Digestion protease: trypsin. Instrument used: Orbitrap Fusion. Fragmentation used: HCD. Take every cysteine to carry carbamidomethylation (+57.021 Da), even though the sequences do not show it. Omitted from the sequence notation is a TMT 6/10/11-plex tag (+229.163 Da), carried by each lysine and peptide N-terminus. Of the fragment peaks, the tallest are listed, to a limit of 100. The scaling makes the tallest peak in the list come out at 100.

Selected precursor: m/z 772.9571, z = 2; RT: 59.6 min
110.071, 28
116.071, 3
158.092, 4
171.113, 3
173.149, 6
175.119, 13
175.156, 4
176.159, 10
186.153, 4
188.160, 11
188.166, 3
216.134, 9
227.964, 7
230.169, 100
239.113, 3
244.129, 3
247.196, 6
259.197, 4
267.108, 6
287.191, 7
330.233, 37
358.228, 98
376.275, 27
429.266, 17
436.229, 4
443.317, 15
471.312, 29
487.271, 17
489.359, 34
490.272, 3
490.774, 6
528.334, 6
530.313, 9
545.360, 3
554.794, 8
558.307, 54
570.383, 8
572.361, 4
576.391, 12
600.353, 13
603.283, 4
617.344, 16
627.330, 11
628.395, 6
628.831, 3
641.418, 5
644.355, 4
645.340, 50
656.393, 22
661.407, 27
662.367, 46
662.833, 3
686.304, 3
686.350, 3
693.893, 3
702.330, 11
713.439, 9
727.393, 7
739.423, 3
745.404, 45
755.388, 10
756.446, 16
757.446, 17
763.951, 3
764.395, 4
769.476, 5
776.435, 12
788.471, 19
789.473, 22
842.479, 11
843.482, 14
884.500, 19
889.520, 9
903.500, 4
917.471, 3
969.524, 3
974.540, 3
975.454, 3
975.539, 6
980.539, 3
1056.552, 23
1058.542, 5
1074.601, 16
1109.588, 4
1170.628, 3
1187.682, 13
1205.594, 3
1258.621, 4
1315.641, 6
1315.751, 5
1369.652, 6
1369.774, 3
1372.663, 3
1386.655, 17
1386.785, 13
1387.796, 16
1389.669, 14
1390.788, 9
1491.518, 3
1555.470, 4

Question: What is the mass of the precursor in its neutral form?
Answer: Multiplying (m/z − 1.00728) by 2 gives a neutral mass of 1543.900 Da.

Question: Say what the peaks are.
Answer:
y1 +K	376.275
y2 +L	489.359
y4 +GD	661.407
y5 +D	776.435
y6 +I	889.520
y8 +GQ	1074.601
y9 +I	1187.682
b1 +Q	358.228
b2 +I	471.312
b3 +G	528.334
b4 +Q	656.393
b5 +I	769.476
b6 +D	884.500
b8 +GD	1056.552
a1	330.233
a2	443.317
a4	628.395
parent-H2O++	763.951
intact tag	230.169

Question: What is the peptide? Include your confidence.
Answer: QIGQIDGDLK
Probability: 0.99
Other possibilities: none found

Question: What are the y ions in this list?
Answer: y1, y2, y4, y5, y6, y8 and y9.

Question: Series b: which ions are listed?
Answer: b1, b2, b3, b4, b5, b6 and b8.

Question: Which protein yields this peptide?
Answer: V-type proton ATPase subunit C (Vha44, Q9V7N5), residues 577 to 586.

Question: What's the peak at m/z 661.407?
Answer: m/z 661.407 is due to y4, that is, the last 4 residues (GDLK), charge 1+.